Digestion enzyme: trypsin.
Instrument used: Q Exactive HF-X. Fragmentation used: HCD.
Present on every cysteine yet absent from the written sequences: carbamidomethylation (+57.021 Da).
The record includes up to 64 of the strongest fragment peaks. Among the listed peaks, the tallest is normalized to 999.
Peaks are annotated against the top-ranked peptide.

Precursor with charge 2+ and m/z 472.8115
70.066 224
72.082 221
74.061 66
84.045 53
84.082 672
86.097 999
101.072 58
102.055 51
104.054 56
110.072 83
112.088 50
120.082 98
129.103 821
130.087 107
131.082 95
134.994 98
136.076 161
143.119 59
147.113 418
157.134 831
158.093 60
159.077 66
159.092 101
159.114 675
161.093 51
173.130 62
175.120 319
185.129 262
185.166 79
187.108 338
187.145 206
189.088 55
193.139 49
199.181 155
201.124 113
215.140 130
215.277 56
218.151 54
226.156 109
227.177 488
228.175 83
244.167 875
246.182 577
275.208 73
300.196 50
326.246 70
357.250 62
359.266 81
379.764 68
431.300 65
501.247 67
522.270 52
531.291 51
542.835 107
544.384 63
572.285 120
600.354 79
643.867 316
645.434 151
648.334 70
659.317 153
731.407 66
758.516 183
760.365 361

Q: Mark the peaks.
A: y1 +K 147.113; y2 +K 275.208; y4 +GV 431.300; y5 +L 544.384; y6 +T 645.434; y7 +L 758.516; y7++ 379.764; b2 +SV 187.108; b3 +L 300.196; y1-H2O 129.103; y1-NH3 130.087; y3-NH3 357.250; a2 159.114; immonium V 72.082; immonium T 74.061; immonium K-NH3 84.082; immonium L/I 86.097

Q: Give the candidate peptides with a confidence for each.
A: SVLTLGVKK (confidence 0.99)

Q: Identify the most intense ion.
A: m/z 86.097, ion immonium L/I, the immonium ion of leucine or isoleucine.